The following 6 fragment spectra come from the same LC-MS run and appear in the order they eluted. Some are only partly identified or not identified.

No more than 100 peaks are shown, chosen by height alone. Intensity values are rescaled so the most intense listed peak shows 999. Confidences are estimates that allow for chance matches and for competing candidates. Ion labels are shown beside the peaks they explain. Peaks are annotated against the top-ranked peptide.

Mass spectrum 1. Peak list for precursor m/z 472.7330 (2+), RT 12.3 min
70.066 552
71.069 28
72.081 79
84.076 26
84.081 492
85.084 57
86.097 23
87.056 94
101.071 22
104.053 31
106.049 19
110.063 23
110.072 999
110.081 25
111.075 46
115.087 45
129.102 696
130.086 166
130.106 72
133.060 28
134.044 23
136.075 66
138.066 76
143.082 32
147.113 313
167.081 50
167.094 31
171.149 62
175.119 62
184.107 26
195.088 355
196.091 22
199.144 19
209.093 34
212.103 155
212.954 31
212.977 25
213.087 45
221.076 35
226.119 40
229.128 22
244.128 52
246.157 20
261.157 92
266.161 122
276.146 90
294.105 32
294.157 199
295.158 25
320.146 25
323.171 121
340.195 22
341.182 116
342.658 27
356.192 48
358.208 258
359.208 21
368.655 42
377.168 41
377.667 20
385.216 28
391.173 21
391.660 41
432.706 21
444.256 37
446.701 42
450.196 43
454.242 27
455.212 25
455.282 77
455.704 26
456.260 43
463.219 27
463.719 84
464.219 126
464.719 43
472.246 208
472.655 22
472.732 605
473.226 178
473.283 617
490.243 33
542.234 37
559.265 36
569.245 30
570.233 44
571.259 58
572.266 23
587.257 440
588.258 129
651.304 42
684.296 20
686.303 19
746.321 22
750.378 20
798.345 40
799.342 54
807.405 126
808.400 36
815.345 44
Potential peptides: none found

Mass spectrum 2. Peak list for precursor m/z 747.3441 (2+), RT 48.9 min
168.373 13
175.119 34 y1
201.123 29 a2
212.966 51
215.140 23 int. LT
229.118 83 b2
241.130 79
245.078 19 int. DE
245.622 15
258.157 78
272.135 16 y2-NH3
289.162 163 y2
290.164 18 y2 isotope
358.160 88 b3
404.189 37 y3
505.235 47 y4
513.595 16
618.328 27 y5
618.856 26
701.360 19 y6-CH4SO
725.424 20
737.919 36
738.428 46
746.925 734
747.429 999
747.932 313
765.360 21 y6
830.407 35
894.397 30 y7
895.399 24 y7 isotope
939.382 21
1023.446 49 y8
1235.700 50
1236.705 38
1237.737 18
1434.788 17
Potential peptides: {"IDELEEM[+15.9949]LTN[+0.9840]NR": 0.98}

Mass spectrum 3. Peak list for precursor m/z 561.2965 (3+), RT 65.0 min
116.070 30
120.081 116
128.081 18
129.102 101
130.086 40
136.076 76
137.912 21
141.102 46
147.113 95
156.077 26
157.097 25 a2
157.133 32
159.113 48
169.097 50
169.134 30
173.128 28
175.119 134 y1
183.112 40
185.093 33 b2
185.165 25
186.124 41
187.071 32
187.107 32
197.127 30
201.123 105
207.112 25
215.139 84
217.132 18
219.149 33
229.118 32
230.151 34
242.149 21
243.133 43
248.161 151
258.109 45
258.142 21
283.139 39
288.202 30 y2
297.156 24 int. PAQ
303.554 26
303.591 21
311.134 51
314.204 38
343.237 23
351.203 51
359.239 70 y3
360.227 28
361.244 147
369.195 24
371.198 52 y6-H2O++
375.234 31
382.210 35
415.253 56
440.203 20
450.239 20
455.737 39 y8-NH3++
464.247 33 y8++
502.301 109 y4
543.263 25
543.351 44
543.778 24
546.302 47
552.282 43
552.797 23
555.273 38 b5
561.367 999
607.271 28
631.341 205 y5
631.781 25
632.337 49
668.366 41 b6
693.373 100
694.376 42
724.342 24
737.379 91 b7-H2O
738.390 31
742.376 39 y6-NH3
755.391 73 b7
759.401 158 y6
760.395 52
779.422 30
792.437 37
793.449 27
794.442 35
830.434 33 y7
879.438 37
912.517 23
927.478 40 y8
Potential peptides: {"SPLQELSPAQEE[+14.0157]ALR": 0.85, "other": 0.15}

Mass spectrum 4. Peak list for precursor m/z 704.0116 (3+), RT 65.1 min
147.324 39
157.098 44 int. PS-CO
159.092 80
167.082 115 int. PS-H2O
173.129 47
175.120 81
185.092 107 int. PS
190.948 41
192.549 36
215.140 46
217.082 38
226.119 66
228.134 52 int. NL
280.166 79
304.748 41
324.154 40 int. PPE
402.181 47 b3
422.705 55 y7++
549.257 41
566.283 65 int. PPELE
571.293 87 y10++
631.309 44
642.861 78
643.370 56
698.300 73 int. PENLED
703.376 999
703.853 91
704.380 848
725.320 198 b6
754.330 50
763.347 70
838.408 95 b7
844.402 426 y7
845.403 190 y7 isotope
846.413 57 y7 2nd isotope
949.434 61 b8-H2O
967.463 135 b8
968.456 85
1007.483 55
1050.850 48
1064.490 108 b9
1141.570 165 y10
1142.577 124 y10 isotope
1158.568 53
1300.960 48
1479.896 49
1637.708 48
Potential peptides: {"HTYPPELEPSIPENLEDK via the M+2 peak": 0.90}

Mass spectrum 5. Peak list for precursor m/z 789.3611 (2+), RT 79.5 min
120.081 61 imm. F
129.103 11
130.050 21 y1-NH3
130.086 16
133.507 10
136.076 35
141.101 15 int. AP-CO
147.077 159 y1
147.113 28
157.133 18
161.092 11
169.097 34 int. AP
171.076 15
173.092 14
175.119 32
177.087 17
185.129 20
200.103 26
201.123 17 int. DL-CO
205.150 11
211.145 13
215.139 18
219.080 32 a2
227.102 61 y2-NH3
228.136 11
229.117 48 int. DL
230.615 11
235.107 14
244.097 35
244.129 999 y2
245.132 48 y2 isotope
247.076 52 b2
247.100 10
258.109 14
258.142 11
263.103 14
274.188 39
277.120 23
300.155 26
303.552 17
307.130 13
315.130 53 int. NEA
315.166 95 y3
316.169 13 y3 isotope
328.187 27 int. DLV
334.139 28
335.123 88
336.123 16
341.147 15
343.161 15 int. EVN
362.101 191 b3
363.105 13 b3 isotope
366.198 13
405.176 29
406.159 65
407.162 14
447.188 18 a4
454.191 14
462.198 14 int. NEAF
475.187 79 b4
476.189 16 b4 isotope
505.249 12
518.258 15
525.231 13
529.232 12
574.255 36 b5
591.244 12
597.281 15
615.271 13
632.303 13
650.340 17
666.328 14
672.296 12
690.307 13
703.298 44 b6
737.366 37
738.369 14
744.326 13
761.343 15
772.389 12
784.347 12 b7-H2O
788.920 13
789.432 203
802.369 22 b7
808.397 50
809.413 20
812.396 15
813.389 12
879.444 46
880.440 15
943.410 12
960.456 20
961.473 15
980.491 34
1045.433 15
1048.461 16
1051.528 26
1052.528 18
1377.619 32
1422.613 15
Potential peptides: {"DMDLVEVNEAFAPQ": 0.99}
Peptide ends: one end was not made by the enzyme

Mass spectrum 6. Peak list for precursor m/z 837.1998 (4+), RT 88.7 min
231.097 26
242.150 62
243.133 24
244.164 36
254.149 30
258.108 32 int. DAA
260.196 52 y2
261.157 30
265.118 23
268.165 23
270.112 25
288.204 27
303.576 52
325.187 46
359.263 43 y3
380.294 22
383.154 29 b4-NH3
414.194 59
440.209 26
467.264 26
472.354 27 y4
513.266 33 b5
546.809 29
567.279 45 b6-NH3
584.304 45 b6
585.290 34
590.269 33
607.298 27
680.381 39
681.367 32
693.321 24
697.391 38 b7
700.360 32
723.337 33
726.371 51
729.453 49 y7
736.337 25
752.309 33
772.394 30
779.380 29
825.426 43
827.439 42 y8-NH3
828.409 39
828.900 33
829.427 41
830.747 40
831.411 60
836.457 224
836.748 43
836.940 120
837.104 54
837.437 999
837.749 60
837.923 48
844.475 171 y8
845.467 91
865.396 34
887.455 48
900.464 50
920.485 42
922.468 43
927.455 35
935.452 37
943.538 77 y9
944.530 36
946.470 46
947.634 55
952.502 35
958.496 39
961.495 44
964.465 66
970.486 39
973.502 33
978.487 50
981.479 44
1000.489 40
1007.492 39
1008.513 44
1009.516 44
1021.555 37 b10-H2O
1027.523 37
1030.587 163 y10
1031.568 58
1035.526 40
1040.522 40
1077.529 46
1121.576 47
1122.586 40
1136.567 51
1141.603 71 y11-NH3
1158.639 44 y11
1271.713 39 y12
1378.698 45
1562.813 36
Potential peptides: {"VADNLAIQLTAVTDDKYEILQSVDDAAIVIK via the M+1 peak": 0.85, "VADNLAIQ[+0.9840]LTAVTDDKYEILQSVDDAAIVIK": 0.05}
The extra dalton could be deamidation or an isotope peak.

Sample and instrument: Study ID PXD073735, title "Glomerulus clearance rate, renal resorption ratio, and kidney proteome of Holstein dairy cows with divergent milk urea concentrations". Taxonomy: Bos taurus. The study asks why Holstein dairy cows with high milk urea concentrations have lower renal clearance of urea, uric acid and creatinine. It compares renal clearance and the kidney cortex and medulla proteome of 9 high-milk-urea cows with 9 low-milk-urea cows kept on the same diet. Recorded for this sample: strain: German Holstein; material: kidney cortex and medulla; medium: total mixed ration, 15% crude protein. The proteins underwent trypsin digestion. Mass spectrometer: Q Exactive HF.